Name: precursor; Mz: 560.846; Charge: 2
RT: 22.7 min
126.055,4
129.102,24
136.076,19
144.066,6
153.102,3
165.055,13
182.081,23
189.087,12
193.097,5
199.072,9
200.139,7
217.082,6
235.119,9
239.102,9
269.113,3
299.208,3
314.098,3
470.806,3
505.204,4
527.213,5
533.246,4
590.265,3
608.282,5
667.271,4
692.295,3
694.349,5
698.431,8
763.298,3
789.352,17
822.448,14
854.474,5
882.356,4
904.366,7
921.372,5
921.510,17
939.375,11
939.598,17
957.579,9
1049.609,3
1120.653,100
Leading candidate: GKIRKDLKY (good, 90%)
Elemental formula: C51H89N15O13 | Monoisotopic mass: 1119.6764 Da | Share of listed intensity explained: 17% | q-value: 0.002 | Protein match: WD40 repeat-containing protein SMU1 (SMU1, Q2TAY7) | Protein's organism: Homo sapiens | Neutral mass: 1119.677 Da
Marked peaks:
| m/z | ion |
|---|---|
| 182.081 | y1 +Y |
| 299.208 | b3 +GKI |
| 698.431 | b6 +RKD |
| 939.598 | b8 +LK |
| 136.076 | immonium Y |
Likely also present: DTDPHTNTGY (2+), giving b2 217.082, y2 239.102, b6 667.271, y6 692.295, y7 789.352, b8 882.356, b9 939.375

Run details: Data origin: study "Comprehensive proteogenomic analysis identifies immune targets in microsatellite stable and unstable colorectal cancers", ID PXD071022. Taxonomy: Homo sapiens. Recorded for this sample: material: primary tumor tissue (colon); clinical group: colorectal adenocarcinoma; extract: HLA class I peptides (W6/32 immunoprecipitation). No protease step here; the peptides were measured undigested. Acquired on Orbitrap Ascend.